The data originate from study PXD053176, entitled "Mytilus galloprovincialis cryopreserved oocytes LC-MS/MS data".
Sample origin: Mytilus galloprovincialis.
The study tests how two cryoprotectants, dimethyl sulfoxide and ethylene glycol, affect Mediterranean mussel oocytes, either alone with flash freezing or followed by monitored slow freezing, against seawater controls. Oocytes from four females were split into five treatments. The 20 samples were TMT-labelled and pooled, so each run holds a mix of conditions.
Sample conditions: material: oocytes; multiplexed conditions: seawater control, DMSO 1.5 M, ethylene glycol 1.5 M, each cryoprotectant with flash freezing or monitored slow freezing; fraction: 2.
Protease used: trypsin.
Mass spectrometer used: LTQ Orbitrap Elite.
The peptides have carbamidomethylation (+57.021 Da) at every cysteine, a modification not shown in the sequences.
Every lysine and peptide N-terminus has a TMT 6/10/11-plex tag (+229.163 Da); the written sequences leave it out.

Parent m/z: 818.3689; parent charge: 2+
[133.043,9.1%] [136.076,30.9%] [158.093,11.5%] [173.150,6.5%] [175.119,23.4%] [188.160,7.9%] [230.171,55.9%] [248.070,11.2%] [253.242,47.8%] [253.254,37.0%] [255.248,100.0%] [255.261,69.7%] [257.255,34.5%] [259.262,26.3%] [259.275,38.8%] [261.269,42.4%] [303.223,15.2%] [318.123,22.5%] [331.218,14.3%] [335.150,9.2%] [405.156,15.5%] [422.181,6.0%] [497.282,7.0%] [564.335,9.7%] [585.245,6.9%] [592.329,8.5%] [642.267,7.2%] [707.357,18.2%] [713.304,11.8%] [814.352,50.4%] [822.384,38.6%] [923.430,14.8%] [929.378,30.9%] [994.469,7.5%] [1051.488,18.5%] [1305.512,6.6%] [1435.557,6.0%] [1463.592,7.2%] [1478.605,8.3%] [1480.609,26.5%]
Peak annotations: 133.04 [imm. C(cam)]; 136.08 [imm. Y]; 158.09 [y1-NH3]; 175.12 [y1]; 230.17 [tag ion]; 248.07 [int(SC)]; 303.22 [a1]; 318.12 [y2-NH3]; 331.22 [b1]; 335.15 [y2]; 405.16 [y3-NH3]; 422.18 [y3]; 564.34 [a3]; 585.25 [y4]; 592.33 [b3]; 642.27 [y5]; 707.36 [b4]; 713.30 [y6]; 814.35 [y7]; 822.38 [b5]; 923.43 [b6]; 929.38 [y8]; 994.47 [b7]; 1051.49 [b8]; 1305.51 [y11]
Top hit: TNFDDTAGYSCR 99%
Modifications: only the fixed ones; Molecular formula: C65[13C]4H103N18[15N]O25S; Calculated mass: 1634.7198 Da; Precursor error: +2.1 ppm; Share of listed intensity explained: 49%; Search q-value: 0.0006; Observed mass: 1634.723 Da; Order taken from the database: N2-F3